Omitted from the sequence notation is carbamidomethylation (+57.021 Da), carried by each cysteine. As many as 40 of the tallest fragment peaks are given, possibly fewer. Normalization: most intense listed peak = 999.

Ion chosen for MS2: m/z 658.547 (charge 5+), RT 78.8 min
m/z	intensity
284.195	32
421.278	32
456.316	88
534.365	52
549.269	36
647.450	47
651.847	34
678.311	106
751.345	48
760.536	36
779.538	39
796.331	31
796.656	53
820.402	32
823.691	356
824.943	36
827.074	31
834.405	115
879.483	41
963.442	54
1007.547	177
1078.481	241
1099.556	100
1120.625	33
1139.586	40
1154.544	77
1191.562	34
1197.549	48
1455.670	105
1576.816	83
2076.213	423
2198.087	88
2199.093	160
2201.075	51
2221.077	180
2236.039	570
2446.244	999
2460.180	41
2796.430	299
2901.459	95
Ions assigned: no ion series assigned
Leading candidate: no confident match
Precursor neutral mass: 3287.699 Da

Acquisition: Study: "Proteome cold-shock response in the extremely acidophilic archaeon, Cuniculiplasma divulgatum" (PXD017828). The sample derives from Cuniculiplasma divulgatum. Recorded for this sample: strain: S5 (JCM 30642T); material: cells; medium: modified DSMZ medium 88. Proteins were subjected to digestion with trypsin.